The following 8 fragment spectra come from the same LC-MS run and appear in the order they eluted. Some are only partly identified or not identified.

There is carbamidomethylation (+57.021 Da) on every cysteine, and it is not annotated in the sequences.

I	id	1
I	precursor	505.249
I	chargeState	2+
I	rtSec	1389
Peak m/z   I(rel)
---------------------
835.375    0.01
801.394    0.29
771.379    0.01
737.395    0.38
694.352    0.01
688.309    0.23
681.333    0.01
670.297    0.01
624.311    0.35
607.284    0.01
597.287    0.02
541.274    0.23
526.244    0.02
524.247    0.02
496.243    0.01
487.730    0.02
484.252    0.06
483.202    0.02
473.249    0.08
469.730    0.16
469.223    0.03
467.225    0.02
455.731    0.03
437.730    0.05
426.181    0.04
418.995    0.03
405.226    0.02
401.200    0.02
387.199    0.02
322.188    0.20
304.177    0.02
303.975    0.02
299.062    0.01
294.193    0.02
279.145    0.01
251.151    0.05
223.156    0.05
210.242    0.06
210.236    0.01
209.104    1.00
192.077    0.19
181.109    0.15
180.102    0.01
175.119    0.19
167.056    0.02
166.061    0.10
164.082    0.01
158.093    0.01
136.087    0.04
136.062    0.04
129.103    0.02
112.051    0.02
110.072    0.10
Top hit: AHIM[+15.9949]GPPDR
Confidence: 99%
Alternatives: nothing close
PTMs: oxidation on M4
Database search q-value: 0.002
Interpreted peaks: 209.104 (b2), 737.395 (y7-CH4SO), 624.311 (y6-CH4SO), 801.394 (y7), 688.309 (y6), 541.274 (y5), 322.188 (b3), 175.119 (y1), 469.730 (y8++), 181.109 (a2), 110.072 (immonium H), 473.249 (prec-CH4SO++), 484.252 (y4), 437.730 (y8-CH4SO++), 251.151 (HI internal), 223.156 (HI-CO internal), 469.223 (b4), 294.193 (a3), 526.244 (b5), 467.225 (y4-NH3), 304.177 (b3-H2O), 405.226 (b4-CH4SO), 387.199 (y3), 401.200 (y7++), 524.247 (y5-NH3), 771.379 (b8-CH4SO), 158.093 (y1-NH3), 835.375 (b8), 670.297 (y6-H2O), 496.243 (prec-H2O++)

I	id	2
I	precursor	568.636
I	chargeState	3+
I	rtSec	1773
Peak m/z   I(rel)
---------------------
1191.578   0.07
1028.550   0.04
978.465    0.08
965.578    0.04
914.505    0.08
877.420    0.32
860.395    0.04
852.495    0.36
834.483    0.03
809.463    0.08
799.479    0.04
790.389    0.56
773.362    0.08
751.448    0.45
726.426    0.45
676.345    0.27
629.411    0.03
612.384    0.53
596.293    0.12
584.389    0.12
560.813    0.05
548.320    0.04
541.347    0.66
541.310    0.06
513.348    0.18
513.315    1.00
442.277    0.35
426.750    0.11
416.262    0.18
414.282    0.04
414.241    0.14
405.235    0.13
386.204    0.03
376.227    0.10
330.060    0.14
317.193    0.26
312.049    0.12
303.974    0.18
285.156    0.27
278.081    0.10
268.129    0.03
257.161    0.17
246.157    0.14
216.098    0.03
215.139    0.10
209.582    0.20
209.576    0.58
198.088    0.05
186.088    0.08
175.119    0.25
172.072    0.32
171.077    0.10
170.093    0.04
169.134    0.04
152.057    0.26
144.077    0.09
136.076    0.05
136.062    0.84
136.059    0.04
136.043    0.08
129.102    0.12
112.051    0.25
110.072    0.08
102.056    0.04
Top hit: RTALVANTSNM[+31.9898]PVAAR
Confidence: 90%
Alternatives: nothing close
PTMs: dioxidation on M11
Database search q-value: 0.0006
Interpreted peaks: 513.315 (y5), 541.347 (b5), 790.389 (y7), 612.384 (b6), 726.426 (b7), 442.277 (b4), 877.420 (y8), 676.345 (y6), 285.156 (VAN internal), 317.193 (y3), 175.119 (y1), 416.262 (y4), 513.348 (a5), 257.161 (y5++), 246.157 (y2), 414.241 (b8++), 405.235 (b8-H2O++), 596.293 (b11++), 584.389 (a6), 278.081 (NM[+31.9898] internal), 186.088 (AN internal), 809.463 (b8-H2O), 914.505 (b9), 773.362 (y7-NH3), 978.465 (y9), 1191.578 (b11), 198.088 (NT-H2O internal), 1028.550 (b10), 414.282 (a4), 860.395 (y8-NH3), 386.204 (VANT internal), 216.098 (NT internal)

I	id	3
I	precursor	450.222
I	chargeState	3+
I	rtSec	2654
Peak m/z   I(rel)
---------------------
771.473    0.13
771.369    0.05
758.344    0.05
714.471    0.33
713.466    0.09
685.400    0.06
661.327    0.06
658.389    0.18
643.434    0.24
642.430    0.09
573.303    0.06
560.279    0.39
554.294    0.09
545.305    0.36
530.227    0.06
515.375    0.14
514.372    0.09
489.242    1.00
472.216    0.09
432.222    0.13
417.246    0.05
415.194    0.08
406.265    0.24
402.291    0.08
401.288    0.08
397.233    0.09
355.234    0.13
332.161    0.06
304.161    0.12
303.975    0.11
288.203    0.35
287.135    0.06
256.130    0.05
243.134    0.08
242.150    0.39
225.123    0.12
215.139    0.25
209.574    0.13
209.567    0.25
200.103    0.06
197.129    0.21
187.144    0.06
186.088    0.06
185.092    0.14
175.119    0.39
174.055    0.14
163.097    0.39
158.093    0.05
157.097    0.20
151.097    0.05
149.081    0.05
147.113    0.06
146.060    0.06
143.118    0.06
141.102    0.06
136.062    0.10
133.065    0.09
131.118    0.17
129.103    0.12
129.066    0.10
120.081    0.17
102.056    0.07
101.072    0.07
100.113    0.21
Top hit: LQIW[+31.9898]DTAGQER
Confidence: 65%
Alternatives: LQLW[+31.9898]DTAGQER (25%)
Interpreted peaks, taking the likeliest candidate: 489.242 (y4), 242.150 (b2), 560.279 (y5), 175.119 (y1), 545.305 (a4), 432.222 (y3), 355.234 (b3), 225.123 (b2-NH3), 304.161 (y2), 472.216 (y4-NH3), 415.194 (y3-NH3), 102.056 (immonium E), 101.072 (immonium Q), 287.135 (y2-NH3), 661.327 (y6), 573.303 (b4), 771.369 (b6-H2O), 158.093 (y1-NH3), 758.344 (y7-H2O)

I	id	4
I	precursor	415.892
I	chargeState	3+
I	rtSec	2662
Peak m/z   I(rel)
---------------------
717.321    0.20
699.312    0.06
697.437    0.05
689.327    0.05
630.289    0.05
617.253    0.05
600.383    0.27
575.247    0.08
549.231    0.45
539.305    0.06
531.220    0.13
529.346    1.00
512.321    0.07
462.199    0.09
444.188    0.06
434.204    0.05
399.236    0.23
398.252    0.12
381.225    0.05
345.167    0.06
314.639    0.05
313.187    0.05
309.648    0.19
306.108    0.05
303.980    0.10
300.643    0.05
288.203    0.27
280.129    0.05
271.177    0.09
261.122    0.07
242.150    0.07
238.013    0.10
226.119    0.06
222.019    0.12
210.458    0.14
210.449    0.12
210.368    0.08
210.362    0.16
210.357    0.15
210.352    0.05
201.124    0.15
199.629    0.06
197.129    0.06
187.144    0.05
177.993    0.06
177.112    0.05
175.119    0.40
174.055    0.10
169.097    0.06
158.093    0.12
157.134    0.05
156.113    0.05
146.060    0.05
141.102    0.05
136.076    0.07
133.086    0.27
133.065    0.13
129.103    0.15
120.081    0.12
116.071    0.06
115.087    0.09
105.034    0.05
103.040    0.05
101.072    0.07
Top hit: DKW[+31.9898]SPALQIR
Confidence: 90%
Alternatives: nothing close
PTMs: dioxidation on W3
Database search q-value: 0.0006
Interpreted peaks: 529.346 (y4), 549.231 (b4), 175.119 (y1), 600.383 (y5), 288.203 (y2), 399.236 (y3-NH3), 717.321 (b6), 531.220 (b4-H2O), 158.093 (y1-NH3), 398.252 (y3-H2O), 271.177 (y2-NH3), 462.199 (b3), 512.321 (y4-NH3), 242.150 (LQ internal), 101.072 (immonium Q), 699.312 (b6-H2O), 226.119 (b2-H2O), 169.097 (PA internal), 444.188 (b3-H2O), 306.108 (W[+31.9898]S internal), 689.327 (a6), 314.639 (b5-H2O++), 141.102 (PA-CO internal), 434.204 (a3), 697.437 (y6), 313.187 (ALQ internal)

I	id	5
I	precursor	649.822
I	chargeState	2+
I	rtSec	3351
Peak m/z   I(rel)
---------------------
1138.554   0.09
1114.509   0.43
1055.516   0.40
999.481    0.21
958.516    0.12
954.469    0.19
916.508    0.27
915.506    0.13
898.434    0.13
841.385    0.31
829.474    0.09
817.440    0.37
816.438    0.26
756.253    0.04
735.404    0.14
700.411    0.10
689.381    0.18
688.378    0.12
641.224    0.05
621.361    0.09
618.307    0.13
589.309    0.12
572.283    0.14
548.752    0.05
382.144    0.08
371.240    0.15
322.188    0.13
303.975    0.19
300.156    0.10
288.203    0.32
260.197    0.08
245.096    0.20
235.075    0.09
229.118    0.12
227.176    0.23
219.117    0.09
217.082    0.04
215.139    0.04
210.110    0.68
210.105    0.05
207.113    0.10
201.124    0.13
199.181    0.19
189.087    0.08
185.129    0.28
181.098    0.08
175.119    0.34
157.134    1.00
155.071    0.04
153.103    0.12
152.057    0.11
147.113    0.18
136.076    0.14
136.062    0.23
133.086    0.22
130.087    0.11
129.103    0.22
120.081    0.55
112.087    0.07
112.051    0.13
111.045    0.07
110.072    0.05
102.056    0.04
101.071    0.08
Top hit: ALDTM[+31.9898]NFDVIK
Confidence: 90%
Alternatives: nothing close
PTMs: dioxidation on M5
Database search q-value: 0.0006
Interpreted peaks: 157.134 (a2), 120.081 (immonium F), 1114.509 (y9), 185.129 (b2), 129.103 (y1-H2O), 999.481 (y8), 147.113 (y1), 735.404 (y6), 898.434 (y7), 130.087 (y1-NH3), 300.156 (b3), 621.361 (y5), 260.197 (y2), 548.752 (y9-H2O++)

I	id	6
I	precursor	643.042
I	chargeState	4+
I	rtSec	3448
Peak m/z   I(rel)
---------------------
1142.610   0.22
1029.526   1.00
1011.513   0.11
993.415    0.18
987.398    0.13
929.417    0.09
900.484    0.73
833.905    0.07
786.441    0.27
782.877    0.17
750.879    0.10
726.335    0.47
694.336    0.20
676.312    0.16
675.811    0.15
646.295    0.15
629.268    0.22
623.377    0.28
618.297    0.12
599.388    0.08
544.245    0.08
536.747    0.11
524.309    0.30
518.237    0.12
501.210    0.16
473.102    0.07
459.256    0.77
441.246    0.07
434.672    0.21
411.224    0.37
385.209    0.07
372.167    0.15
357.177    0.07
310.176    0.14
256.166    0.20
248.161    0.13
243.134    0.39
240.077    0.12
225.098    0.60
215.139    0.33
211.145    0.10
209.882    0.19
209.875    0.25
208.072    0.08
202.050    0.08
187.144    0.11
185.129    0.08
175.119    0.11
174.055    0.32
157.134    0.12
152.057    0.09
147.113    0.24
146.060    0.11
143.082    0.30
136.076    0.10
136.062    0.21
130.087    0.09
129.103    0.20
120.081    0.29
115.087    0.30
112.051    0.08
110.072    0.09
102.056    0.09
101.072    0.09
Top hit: SHFEQW[+31.9898]GTLTDCVVM[+15.9949]RDPNTK
Confidence: 85%
Alternatives: nothing close
PTMs: dioxidation on W6 and oxidation on M15
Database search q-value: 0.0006
Interpreted peaks: 459.256 (y4), 225.098 (b2), 726.335 (y12++), 120.081 (immonium F), 147.113 (y1), 629.268 (b5), 129.103 (y1-H2O), 694.336 (y12-CH4SO++), 782.877 (y13++), 501.210 (b4), 676.312 (y11++ iso1), 372.167 (b3), 675.811 (y11++), 987.398 (b8-H2O), 248.161 (y2), 618.297 (y10++), 518.237 (VM[+15.9949]RD internal), 750.879 (y13-CH4SO++), 130.087 (y1-NH3), 101.072 (immonium Q), 110.072 (immonium H), 102.056 (immonium E), 441.246 (y4-H2O)

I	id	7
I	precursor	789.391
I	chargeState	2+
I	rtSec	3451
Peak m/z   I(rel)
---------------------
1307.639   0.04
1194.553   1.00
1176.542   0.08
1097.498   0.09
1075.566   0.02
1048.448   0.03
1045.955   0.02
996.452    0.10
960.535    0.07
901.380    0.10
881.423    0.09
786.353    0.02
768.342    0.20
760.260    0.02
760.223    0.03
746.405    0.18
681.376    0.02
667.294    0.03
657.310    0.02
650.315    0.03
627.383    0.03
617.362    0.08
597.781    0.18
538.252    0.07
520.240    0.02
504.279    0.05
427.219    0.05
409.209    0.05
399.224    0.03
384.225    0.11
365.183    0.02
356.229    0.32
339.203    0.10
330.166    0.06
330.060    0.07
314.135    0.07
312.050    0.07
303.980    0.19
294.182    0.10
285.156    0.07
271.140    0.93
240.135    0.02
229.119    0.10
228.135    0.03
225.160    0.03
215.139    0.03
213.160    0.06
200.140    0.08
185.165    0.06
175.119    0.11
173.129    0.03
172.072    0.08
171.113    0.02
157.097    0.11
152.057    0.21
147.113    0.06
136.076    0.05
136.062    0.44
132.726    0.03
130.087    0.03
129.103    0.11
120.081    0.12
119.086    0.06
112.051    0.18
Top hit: VGNLPTDITEEDFK
Confidence: 99%
Alternatives: nothing close
PTMs: none
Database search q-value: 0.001
Interpreted peaks: 1194.553 (y10), 271.140 (b3), 356.229 (a4), 768.342 (y6), 597.781 (y10++), 120.081 (immonium F), 129.103 (a2), 157.097 (b2), 384.225 (b4), 996.452 (y8), 229.119 (DI internal), 294.182 (y2), 1097.498 (y9), 881.423 (y7), 172.072 (GN internal), 1176.542 (y10-H2O), 200.140 (NL-CO internal), 285.156 (GNL internal), 538.252 (y4), 314.135 (PTD internal), 330.166 (TDI internal), 147.113 (y1), 427.219 (LPTD internal), 409.209 (y3), 1307.639 (y11), 667.294 (y5), 215.139 (IT internal), 228.135 (NL internal), 130.087 (y1-NH3), 520.240 (y4-H2O), 657.310 (PTDITE internal)

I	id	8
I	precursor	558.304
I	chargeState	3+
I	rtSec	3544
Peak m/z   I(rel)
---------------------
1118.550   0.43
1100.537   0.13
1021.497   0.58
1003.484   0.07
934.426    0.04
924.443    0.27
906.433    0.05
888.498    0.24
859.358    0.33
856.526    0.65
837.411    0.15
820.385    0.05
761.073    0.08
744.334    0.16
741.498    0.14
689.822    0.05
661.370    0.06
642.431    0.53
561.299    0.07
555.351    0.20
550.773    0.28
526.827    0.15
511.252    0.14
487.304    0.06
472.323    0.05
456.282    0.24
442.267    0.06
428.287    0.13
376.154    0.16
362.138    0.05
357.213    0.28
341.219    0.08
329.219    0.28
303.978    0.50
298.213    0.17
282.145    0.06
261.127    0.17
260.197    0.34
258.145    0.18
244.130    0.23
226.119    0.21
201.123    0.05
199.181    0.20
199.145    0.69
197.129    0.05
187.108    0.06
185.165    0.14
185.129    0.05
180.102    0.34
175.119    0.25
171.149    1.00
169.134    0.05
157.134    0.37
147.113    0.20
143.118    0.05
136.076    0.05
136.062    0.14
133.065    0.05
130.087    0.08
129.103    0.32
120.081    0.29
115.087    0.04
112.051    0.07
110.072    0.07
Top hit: VVVSGLPPSGSW[+3.9949]QDLK
Confidence: 85%
Alternatives: nothing close
PTMs: oxidation to kynurenine on W12
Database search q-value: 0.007
Interpreted peaks: 171.149 (a2), 199.145 (b2), 1021.497 (y9), 1118.550 (y10), 260.197 (y2), 129.103 (y1-H2O), 550.773 (y10-H2O++), 357.213 (y3-H2O), 924.443 (y8), 244.130 (VSG internal), 226.119 (VSG-H2O internal), 555.351 (b6), 147.113 (y1), 258.145 (SGL internal), 298.213 (b3), 837.411 (y7), 511.252 (y9++), 1100.537 (y10-H2O), 130.087 (y1-NH3), 1003.484 (y9-H2O), 187.108 (VS internal), 282.145 (PPS internal), 442.267 (b5), 906.433 (y8-H2O), 820.385 (y7-NH3)

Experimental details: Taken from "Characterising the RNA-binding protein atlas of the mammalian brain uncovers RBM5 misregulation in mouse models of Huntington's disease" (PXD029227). This one is from Mus musculus. Experimental condition: material: brain hemisphere dissociated cells; genotype: wild type (R6/2 littermate); treatment: UV cross-linked (254 nm); extract: oligo(dT) pull-down of RNA-bound peptides; method: Q Exactive HF, C18 nanoLC, DDA. Digested with trypsin. Fragmented using HCD.